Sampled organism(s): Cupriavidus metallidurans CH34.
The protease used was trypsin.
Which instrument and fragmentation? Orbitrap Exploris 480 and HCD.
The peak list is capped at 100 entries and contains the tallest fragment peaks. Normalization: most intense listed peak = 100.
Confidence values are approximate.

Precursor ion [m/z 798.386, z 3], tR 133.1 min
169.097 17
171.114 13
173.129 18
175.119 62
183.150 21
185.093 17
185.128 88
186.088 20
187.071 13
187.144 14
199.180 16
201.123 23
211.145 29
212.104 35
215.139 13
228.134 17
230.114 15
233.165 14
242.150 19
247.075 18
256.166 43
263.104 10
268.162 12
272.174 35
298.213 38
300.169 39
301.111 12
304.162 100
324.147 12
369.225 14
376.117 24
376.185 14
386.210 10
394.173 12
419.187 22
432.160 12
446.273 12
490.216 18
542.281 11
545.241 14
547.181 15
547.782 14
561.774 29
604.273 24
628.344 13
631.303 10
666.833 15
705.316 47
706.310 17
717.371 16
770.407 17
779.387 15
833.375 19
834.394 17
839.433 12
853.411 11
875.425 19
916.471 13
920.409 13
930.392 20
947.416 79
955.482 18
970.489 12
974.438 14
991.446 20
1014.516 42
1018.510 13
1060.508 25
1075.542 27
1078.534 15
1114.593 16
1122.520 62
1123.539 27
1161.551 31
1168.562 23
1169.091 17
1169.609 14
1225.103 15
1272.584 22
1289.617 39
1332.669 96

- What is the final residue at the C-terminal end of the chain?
  That is arginine (R).

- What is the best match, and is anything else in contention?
  - ALLFDMDNAIQTLNQTNADER | confident

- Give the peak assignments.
  * 175.119 = y1
* 185.128 = b2
* 298.213 = b3
* 304.162 = y2
* 376.185 = LFD internal
* 419.187 = y3
* 604.273 = y5
* 705.316 = y6
* 833.375 = y7
* 920.409 = b8
* 930.392 = y8-NH3
* 947.416 = y8
* 974.438 = b9-NH3
* 991.446 = b9
* 1060.508 = y9
* 1161.551 = y10
* 1272.584 = y11-NH3
* 1289.617 = y11

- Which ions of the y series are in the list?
  y1, y2, y3, y5, y6, y7, y8, y9, y10 and y11.

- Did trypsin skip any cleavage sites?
  No missed sites.